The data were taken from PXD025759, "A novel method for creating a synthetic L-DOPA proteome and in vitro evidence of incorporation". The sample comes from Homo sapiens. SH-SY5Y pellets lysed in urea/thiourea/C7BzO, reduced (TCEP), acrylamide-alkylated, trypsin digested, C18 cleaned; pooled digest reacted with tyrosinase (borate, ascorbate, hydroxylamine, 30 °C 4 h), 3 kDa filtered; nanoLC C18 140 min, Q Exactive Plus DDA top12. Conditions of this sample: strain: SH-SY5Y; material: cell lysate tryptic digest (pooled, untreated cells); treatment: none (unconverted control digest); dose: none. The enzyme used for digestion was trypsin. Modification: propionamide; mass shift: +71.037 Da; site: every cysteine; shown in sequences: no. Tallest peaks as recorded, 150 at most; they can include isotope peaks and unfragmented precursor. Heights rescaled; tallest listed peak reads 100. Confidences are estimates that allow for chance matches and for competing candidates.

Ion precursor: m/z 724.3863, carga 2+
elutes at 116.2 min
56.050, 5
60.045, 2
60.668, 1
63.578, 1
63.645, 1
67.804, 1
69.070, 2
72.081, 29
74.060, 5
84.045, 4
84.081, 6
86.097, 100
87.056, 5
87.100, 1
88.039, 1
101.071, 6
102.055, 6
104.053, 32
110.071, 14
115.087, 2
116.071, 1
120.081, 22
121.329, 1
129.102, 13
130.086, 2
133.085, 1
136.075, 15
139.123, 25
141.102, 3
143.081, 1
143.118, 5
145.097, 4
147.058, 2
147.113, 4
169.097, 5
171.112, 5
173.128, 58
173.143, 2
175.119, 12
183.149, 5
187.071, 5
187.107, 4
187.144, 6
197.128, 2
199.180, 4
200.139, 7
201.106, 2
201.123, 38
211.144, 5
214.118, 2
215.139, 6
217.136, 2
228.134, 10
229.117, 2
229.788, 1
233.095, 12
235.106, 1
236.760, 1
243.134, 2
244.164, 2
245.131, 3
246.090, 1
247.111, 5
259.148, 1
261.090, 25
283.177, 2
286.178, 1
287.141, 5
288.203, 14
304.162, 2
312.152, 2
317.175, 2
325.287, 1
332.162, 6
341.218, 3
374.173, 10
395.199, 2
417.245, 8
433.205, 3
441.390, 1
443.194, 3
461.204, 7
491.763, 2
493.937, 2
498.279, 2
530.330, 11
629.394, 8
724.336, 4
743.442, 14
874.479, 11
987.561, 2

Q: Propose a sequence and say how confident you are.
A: SIMELMNVLELR, probability 99%

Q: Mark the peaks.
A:
* 60.045 = a1
* 72.081 = imm. V
* 84.045 = imm. E-H2O
* 86.097 = imm. L/I
* 87.056 = imm. N
* 87.100 = imm. L/I iso1
* 102.055 = imm. E
* 104.053 = imm. M
* 173.128 = a2
* 175.119 = y1
* 201.123 = b2
* 214.118 = int(NV)
* 215.139 = int(EL-CO)
* 217.136 = int(IM-CO)
* 233.095 = int(ME-CO)
* 243.134 = int(EL)
* 245.131 = int(IM)
* 246.090 = int(MN)
* 261.090 = int(ME)
* 288.203 = y2
* 332.162 = b3
* 374.173 = int(IME)
* 417.245 = y3
* 443.194 = b4-H2O
* 461.204 = b4
* 530.330 = y4
* 629.394 = y5
* 743.442 = y6
* 874.479 = y7
* 987.561 = y8

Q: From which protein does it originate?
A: Structural maintenance of chromosomes protein 3 (SMC3, Q9UQE7), residues 1013 to 1024.

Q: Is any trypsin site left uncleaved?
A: There are none.

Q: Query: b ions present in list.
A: b2, b3 and b4.